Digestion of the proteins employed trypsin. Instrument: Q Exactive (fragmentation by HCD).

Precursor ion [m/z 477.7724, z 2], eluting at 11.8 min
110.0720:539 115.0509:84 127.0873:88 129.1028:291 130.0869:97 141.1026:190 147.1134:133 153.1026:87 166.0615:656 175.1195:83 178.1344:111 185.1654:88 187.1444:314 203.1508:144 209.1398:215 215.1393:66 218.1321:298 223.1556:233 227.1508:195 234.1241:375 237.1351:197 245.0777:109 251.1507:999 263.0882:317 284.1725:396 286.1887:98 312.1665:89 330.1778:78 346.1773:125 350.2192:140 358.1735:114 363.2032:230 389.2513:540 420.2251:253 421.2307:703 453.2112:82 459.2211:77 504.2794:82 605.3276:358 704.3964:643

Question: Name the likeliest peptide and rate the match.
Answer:
#1 IHVTDK(gg)K (0.99)

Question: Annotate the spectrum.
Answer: b2 at 251.1507; y6 2+ at 421.2307; y5 at 704.3964; y2 at 389.2513; immonium H at 110.0720; y4 at 605.3276; y1-H2O at 129.1028; a2 at 223.1556; HV-CO internal at 209.1398; HV internal at 237.1351; b3 at 350.2192; y1 at 147.1134; DK(gg) internal at 358.1735; y1-NH3 at 130.0869; y3 at 504.2794; HVTD internal at 453.2112; DK(gg)-CO internal at 330.1778; TDK(gg) internal at 459.2211

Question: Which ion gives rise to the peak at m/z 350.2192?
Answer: At m/z 350.2192 the ion is b3, which denotes the first 3 residues (IHV), charge 1+.

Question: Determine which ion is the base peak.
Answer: That peak, m/z 251.1507, is b2: the first 2 residues (IH), charge 1+.

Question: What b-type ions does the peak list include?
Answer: b2 and b3.

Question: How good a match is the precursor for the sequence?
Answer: Theoretical m/z 477.7720; mass error +0.9 ppm.